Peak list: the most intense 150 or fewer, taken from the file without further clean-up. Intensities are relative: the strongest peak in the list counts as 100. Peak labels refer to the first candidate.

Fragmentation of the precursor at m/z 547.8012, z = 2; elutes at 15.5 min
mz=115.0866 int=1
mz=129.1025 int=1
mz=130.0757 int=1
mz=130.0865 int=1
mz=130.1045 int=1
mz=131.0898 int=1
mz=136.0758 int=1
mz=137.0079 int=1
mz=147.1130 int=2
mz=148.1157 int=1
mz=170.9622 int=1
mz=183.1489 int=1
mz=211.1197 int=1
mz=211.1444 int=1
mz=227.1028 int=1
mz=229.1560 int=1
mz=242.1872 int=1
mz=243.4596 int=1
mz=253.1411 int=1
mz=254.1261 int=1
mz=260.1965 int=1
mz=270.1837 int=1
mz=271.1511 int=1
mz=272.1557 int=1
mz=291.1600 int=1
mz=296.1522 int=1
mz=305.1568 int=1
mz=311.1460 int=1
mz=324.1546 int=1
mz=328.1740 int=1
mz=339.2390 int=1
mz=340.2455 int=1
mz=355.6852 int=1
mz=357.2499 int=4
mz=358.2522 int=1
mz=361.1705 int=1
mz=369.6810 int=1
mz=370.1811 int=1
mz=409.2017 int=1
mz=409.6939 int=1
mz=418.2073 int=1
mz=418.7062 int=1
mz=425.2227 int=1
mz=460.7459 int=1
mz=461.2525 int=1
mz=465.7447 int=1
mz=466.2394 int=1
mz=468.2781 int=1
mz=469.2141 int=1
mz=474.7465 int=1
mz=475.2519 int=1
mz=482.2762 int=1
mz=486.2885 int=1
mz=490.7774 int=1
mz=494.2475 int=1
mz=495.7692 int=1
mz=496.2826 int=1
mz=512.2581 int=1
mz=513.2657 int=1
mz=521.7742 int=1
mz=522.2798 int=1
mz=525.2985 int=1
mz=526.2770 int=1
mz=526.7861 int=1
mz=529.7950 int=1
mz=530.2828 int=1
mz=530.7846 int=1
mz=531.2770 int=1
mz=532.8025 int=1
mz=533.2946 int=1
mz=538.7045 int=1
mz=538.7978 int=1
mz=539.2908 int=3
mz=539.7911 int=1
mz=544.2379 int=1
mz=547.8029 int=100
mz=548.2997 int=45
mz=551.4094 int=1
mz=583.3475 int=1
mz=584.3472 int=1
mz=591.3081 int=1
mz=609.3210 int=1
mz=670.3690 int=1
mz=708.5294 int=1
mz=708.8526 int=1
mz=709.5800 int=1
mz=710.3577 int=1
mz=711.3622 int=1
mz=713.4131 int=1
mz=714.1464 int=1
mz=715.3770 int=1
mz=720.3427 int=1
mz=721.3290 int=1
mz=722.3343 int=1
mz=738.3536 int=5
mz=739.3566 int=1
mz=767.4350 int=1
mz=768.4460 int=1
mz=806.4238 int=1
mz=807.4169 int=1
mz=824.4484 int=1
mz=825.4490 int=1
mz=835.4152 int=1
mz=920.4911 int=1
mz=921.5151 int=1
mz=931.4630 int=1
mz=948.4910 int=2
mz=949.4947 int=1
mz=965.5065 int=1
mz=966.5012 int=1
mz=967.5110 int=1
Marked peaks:
ion	m/z
y1	147.1130
y2	260.1965
y3	357.2499
y4	486.2885
y5	583.3475
y6	670.3690
y7	767.4350
y8	824.4484
y9²⁺	490.7774
b2	271.1511
b3	328.1740
b4	425.2227
b5	512.2581
b6	609.3210
b6²⁺	305.1568
b7	738.3536
b7²⁺	369.6810
b8	835.4152
b8²⁺	418.2073
b9	948.4910
b9²⁺	474.7465
y1-H2O	129.1025
y1-NH3	130.0865
y2-H2O	242.1872
y3-H2O	339.2390
y4-H2O	468.2781
y8-NH3	807.4169
y9-NH3²⁺	482.2762
b2-H2O	253.1411
b2-NH3	254.1261
b3-NH3	311.1460
b5-H2O	494.2475
b6-H2O	591.3081
b6-H2O²⁺	296.1522
b7-H2O	720.3427
b7-NH3	721.3290
b7-NH3²⁺	361.1705
b8-H2O²⁺	409.2017
b8-NH3²⁺	409.6939
b9-NH3	931.4630
b9-H2O²⁺	465.7447
b9-NH3²⁺	466.2394
a7	710.3577
a9	920.4911
parent-H2O²⁺	538.7978
parent-NH3²⁺	539.2908
parent²⁺	547.8029
internal-PL-CO	183.1489
internal-PL	211.1444
internal-PE	227.1028
internal-PEP	324.1546
y1-H2O 13C	130.1045
y1-NH3 13C	131.0898
y1 13C	148.1157
b2 13C	272.1557
y3-H2O 13C	340.2455
y3 13C	358.2522
b7²⁺ 13C	370.1811
b8²⁺ 13C	418.7062
b9²⁺ 13C	475.2519
b5 13C	513.2657
parent-NH3²⁺ 13C	539.7911
parent²⁺ 13C	548.2997
y5 13C	584.3472
a7 13C	711.3622
b7-NH3 13C	722.3343
b7 13C	739.3566
y8 13C	825.4490
b9 13C	949.4947
Shortlist:
1) NRGPSPEPLK: 0.99
Chemical formula: C47H79N15O15 | Calculated monoisotopic mass: 1093.5880 Da | Mass error: -0.1 ppm

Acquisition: The sample: run type: standard. Spectra were acquired by HCD fragmentation. These are synthetic peptides, not a digest.